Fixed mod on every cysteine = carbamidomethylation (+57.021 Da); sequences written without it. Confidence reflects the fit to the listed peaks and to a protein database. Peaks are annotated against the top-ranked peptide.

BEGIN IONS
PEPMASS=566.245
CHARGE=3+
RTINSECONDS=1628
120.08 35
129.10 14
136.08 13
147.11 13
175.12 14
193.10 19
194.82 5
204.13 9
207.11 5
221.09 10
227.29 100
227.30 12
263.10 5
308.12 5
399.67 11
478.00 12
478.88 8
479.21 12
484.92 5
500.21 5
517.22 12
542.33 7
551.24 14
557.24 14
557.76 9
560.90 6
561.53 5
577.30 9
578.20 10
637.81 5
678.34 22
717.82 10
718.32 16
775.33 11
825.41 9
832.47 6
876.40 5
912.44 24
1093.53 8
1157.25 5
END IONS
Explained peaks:
147.11  y1
204.13  y2
542.33  y5
637.81  y10++
717.82  y11++
478.88  y11+++
775.33  y12++
517.22  y12+++
263.10  b2
578.20  b8++
129.10  y1-H2O
120.08  immonium F
136.08  immonium Y
479.21  y11+++ isotope
718.32  y11++ isotope
Leading candidate: FDCHYCR[Deamidated]DPLQGK (confidence 40%) / FDCHYCRDPLQ[Deamidated]GK (confidence 5%)
Observed mass: 1695.713 Da

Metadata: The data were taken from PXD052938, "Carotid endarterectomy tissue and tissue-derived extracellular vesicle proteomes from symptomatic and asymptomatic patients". The sample originates from Homo sapiens. Tissue was pulverised and extracted in RIPA buffer. EVs were isolated by collagenase digestion, size exclusion chromatography and density gradient ultracentrifugation. Digestion used the PreOmics iST kit (Lys-C/trypsin). Label-free LC-MS/MS was run on an Orbitrap Exploris 480. Cleaved with trypsin. Spectra were acquired by HCD fragmentation; the instrument was Orbitrap Exploris 480.